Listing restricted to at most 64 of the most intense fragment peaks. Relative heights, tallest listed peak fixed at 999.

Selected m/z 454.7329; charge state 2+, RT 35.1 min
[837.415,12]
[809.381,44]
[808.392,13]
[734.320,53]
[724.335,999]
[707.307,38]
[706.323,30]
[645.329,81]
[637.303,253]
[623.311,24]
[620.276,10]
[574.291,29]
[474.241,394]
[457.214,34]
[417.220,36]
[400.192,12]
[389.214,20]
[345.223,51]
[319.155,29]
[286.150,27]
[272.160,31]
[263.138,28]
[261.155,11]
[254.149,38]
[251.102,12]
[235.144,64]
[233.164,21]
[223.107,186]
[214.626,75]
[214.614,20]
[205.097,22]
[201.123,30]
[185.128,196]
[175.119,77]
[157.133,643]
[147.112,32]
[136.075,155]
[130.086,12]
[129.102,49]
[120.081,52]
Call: ALSYGNQR
Confidence: 99%
Molecular formula: C38H61N13O13; Calculated mass: 907.4512 Da; Error: +0.1 ppm; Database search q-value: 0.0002; Order taken from the database: N6-Q7
Labelled peaks:
mz,ion
724.34,y6
157.13,a2
474.24,y4
637.30,y5
185.13,b2
223.11,internal SY-CO
136.08,immonium Y
175.12,y1
254.15,b3-H2O
707.31,y6-NH3
417.22,y3
457.21,y4-NH3
272.16,b3
201.12,internal LS
706.32,y6-H2O
319.16,y5 2+
286.15,y2-NH3
837.42,y7
251.10,internal SY
400.19,y3-NH3
620.28,y5-NH3
Looks chimeric with: VYAGGDAVR/2 at m/z 454.24, with b2 263.14, y3 345.22, y6 574.29, y7 645.33, y8 808.39

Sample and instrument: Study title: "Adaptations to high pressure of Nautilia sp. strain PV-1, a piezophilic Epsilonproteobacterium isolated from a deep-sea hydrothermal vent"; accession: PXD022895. The sample was prepared from Nautilia sp. PV-1. Sample details: strain: PV-1; material: cells; genome: NZ_CP026530. Digestion protease: trypsin. The instrument used was Q Exactive HF.